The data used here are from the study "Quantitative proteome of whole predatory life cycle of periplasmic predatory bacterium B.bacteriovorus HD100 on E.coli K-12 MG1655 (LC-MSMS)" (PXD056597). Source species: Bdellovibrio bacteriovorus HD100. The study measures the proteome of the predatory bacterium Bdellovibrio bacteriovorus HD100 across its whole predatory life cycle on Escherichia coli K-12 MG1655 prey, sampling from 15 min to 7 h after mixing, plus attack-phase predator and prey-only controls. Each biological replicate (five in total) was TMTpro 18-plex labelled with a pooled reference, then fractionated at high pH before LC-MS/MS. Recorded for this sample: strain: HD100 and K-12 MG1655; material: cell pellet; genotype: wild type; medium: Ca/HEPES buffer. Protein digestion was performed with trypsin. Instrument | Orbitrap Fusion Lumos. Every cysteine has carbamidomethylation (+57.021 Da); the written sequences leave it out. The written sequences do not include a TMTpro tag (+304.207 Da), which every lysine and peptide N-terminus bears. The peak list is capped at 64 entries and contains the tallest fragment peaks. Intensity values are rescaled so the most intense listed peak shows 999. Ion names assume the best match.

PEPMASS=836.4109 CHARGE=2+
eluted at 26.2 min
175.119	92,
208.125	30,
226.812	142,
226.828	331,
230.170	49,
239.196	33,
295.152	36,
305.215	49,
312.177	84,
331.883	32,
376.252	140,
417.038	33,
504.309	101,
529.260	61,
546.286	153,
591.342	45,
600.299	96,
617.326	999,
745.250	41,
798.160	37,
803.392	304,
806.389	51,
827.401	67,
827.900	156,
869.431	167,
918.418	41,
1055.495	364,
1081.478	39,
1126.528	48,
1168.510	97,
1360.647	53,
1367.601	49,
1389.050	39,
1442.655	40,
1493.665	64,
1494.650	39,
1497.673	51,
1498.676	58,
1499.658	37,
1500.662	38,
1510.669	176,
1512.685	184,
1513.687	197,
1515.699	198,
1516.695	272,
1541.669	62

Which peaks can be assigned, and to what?
ion	m/z
y5	617.326
b7	1055.495
y7	803.392
b5	869.431
parent-NH3^2	827.900
y4	546.286
b1	376.252
b2	504.309
y10	1168.510
y5-NH3	600.299
y1	175.119
y2	312.177
parent-H2O^2	827.401
y4-NH3	529.260
b10	1360.647
whole tag	305.215
b8	1126.528
b3	591.342
y8	918.418
y9	1081.478
y2-NH3	295.152

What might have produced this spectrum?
{"AQSYDADAPHHR": "firm"}

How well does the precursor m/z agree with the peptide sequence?
The theoretical m/z is 836.4116, which gives an error of -0.8 ppm.